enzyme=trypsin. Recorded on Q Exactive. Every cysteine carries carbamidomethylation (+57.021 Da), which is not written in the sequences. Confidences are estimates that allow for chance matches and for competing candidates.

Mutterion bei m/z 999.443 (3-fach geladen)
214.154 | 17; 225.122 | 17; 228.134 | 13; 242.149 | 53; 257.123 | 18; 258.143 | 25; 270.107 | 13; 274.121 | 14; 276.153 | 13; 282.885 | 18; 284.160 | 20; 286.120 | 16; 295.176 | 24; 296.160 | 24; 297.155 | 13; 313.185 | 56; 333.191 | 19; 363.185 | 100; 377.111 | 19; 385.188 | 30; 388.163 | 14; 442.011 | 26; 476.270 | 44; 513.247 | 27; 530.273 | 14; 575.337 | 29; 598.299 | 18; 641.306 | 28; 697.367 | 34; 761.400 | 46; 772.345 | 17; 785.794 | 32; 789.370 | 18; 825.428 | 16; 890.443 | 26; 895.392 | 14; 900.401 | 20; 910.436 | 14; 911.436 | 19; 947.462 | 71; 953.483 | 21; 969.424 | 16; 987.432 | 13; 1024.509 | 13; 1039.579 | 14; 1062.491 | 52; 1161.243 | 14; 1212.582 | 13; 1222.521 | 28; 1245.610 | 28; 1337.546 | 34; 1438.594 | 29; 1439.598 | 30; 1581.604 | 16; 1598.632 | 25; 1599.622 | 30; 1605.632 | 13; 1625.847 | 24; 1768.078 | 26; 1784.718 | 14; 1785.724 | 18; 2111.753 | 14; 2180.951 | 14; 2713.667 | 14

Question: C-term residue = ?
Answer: It is lysine (K).

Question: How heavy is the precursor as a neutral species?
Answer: 2995.307 Da, obtained as 3 × (m/z − 1.00728).

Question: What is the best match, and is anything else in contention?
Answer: QLAPGMVQQMQSVCTDCN[+0.9840]GEGEVISEK 98%

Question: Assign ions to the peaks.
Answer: 276.153 is y2 +EK; 363.185 is y3 +S; 476.270 is y4 +I; 575.337 is y5 +V; 761.400 is y7 +GE; 890.443 is y8 +E; 947.462 is y9 +G; 1062.491 is y10 +N[+0.9840]; 1222.521 is y11 +C; 1337.546 is y12 +D; 1438.594 is y13 +T; 1598.632 is y14 +C; 1784.718 is y16 +SV; 242.149 is b2 +QL; 313.185 is b3 +A; 598.299 is b6 +PGM; 697.367 is b7 +V; 825.428 is b8 +Q; 953.483 is b9 +Q; 1212.582 is b11 +MQ; 258.143 is y2-H2O; 1581.604 is y14-NH3; 225.122 is b2-NH3; 295.176 is b3-H2O; 296.160 is b3-NH3; 214.154 is a2; 228.134 is internal VQ; 257.123 is internal QQ; 286.120 is internal PGM; 377.111 is internal CTD; 385.188 is internal PGMV; 388.163 is internal QQM; 513.247 is internal PGMVQ; 641.306 is internal PGMVQQ; 1439.598 is y13 iso1; 1599.622 is y14 iso1; 1785.724 is y16 iso1

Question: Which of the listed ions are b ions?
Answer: b2, b3, b6, b7, b8, b9 and b11.

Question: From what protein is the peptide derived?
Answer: DnaJ homolog subfamily A member 2 (DNAJA2, A0A671TQJ4), residues 175 to 201.

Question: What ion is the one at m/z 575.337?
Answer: The ion at m/z 575.337 is y5, corresponding to the last 5 residues (VISEK), charge 1+.

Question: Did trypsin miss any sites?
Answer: Count: 0.